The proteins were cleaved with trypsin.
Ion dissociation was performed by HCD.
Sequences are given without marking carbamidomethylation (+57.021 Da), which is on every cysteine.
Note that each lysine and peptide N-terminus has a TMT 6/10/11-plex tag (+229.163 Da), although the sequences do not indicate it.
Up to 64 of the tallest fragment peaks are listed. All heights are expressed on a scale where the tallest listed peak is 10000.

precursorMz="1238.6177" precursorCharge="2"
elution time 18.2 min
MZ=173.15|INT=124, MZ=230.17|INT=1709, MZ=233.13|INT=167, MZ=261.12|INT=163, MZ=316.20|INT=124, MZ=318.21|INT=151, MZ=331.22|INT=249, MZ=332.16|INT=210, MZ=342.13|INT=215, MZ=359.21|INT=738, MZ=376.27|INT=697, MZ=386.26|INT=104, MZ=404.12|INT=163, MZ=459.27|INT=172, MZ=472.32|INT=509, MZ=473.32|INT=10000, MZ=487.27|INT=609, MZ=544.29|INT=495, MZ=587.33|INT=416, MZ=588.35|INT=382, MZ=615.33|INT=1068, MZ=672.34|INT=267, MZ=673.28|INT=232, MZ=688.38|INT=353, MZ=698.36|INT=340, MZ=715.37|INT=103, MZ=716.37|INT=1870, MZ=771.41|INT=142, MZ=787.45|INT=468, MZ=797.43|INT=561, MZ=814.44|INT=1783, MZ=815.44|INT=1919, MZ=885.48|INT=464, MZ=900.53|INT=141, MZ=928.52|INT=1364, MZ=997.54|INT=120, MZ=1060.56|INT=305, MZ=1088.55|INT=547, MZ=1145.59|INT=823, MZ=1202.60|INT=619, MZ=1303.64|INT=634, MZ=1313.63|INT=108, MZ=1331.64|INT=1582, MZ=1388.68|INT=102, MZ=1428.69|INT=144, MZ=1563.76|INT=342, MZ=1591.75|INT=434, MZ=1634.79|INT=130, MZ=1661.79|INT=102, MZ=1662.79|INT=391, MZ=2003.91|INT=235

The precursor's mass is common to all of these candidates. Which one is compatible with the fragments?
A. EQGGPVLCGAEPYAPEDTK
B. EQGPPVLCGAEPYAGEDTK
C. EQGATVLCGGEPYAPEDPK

C: EQGATVLCGGEPYAPEDPK.

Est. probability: 99%
Fragment ions: 473.32 -> y2, 815.44 -> b6, 716.37 -> b5, 814.44 -> y5, 230.17 -> cleaved tag, 1331.64 -> b11, 928.52 -> b7, 615.33 -> b4, 359.21 -> b1, 376.27 -> y1, 1303.64 -> a11, 1202.60 -> b10, 487.27 -> b2, 797.43 -> b6-H2O, 1088.55 -> b8, 544.29 -> b3, 787.45 -> a6, 885.48 -> y6, 1591.75 -> b13, 587.33 -> a4, 1662.79 -> b14, 588.35 -> y3, 688.38 -> a5, 1563.76 -> a13, 698.36 -> b5-H2O, 1060.56 -> a8, 331.22 -> a1, 2003.91 -> b17, 673.28 -> internal-PYAPED, 342.13 -> internal-PED, 332.16 -> internal-PYA, 459.27 -> a2, 233.13 -> internal-PY-CO, 261.12 -> internal-PY, 404.12 -> internal-CGGE, 1428.69 -> b12, 900.53 -> a7, 1634.79 -> a14, 1313.63 -> b11-H2O, 1388.68 -> y11, 1661.79 -> y13